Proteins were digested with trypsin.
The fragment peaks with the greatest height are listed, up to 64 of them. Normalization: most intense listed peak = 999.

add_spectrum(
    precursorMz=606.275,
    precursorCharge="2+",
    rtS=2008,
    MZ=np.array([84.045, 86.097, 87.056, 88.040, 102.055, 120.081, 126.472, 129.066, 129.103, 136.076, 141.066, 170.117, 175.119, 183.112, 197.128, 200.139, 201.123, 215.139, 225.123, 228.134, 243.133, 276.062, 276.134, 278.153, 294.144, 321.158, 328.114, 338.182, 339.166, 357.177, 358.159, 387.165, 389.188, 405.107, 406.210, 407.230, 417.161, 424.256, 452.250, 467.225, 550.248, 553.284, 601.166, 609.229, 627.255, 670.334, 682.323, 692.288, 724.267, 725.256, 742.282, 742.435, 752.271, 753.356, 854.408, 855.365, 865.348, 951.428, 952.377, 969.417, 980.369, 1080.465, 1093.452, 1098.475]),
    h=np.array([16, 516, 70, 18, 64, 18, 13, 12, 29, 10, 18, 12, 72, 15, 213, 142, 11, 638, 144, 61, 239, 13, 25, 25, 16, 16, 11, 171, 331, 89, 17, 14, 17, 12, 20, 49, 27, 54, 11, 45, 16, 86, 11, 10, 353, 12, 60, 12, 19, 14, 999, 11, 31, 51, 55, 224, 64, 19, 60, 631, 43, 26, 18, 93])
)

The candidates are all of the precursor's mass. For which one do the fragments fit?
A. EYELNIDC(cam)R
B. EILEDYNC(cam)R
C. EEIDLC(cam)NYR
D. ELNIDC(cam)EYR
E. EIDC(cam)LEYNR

D fits best. Number of matched b and y ions: 1 for A, 3 for B, 2 for C, 9 for D and 4 for E.

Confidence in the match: near certain, 99%
Explained peaks: 175.119 y1; 338.182 y2; 467.225 y3; 627.255 y4; 742.282 y5; 855.365 y6; 969.417 y7; 243.133 b2; 357.177 b3; 321.158 y2-NH3; 724.267 y5-H2O; 725.256 y5-NH3; 952.377 y7-NH3; 225.123 b2-H2O; 339.166 b3-H2O; 452.250 b4-H2O; 102.055 a1; 215.139 a2; 200.139 internal LN-CO; 228.134 internal LN; 405.107 internal DC(cam)E; 84.045 immonium E-H2O; 86.097 immonium L/I; 87.056 immonium N; 88.040 immonium D; 136.076 immonium Y
Likely interfering peptide: IEDTAEFQMK (2+, m/z 606.28): 278.153 y2; 358.159 b3; 406.210 y3; 553.284 y4; 682.323 y5; 753.356 y6; 854.408 y7; 1098.475 y9